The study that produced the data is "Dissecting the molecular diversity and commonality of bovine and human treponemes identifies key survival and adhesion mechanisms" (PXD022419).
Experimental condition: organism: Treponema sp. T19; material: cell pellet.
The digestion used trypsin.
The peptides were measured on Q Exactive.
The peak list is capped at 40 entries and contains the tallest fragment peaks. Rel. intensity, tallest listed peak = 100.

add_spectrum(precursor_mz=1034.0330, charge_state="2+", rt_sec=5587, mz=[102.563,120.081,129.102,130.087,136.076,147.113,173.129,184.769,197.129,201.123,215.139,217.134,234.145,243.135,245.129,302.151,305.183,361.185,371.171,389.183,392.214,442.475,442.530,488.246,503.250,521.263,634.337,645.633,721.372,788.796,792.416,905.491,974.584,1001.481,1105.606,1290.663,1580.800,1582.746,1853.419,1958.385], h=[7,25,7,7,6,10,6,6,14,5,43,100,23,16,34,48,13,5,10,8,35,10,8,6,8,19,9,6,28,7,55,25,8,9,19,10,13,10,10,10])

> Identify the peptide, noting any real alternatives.
ELPFGSTTESLIASIESASK (prob. 99%)

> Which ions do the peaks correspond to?
internal-PF-CO	217.13
y8	792.42
internal-PFG	302.15
a2	215.14
y4	392.21
internal-PF	245.13
y7	721.37
y9	905.49
immonium F	120.08
y2	234.15
y5	521.26
y11	1105.61
b2	243.14
y3	305.18
y16	1580.80
y1	147.11
y6	634.34
internal-PFGS	389.18
y5-H2O	503.25
y1-H2O	129.10
y1-NH3	130.09
internal-SL-CO	173.13
internal-SL	201.12

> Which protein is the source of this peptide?
Topo IIA-type catalytic domain-containing protein (HMPREF9195_00216, A0AA87NT65, Treponema medium), residues 227 to 246.

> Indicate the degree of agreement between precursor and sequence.
That is an error of +4.6 ppm, since the calculated m/z is 1034.0282.